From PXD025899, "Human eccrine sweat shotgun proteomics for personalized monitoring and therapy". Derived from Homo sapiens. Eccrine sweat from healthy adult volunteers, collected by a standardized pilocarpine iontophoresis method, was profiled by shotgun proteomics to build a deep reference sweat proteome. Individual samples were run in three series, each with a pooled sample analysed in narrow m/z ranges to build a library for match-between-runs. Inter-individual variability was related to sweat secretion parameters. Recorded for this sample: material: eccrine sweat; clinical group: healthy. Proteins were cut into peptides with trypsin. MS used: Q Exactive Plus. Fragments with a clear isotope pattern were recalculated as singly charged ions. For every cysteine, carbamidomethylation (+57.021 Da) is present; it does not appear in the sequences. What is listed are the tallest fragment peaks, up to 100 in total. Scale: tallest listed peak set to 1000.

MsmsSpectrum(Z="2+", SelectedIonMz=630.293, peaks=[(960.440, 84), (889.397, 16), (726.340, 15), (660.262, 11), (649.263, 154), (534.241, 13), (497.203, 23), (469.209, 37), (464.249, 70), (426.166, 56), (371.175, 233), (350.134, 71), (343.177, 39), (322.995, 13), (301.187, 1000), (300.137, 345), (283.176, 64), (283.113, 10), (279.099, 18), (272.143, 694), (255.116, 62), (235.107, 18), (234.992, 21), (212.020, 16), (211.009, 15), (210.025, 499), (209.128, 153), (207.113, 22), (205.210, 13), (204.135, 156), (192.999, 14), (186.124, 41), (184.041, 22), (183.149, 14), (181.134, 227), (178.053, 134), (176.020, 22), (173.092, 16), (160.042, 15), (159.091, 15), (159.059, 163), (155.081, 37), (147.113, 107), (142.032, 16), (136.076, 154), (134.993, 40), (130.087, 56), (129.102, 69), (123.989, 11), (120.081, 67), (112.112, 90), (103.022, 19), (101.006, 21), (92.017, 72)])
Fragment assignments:
147.113	y1
204.135	y2
301.187	y3
464.249	y4
726.340	y6
889.397	y7
960.440	y8
300.137	b2
371.175	b3
534.241	b4
649.263	b5
129.102	y1-H2O
130.087	y1-NH3
186.124	y2-H2O
283.176	y3-H2O
159.059	a1
272.143	a2
343.177	a3
155.081	int(PG)
207.113	int(AY-CO)
235.107	int(AY)
279.099	int(YD)
350.134	int(AYD)
426.166	int(YDF)
497.203	int(AYDF)
120.081	immonium F
136.076	immonium Y
Leading candidate: (+26.02)-CLAYDFYPGK
Reliability: 90%
Modified residues: an acetaldehyde adduct on the N-terminus; Monoisotopic mass: 1258.5692 Da; Share of listed intensity explained: 70%; Backbone bonds with an ion: 8 of 9; From protein: Zinc-alpha-2-glycoprotein (AZGP1, P25311)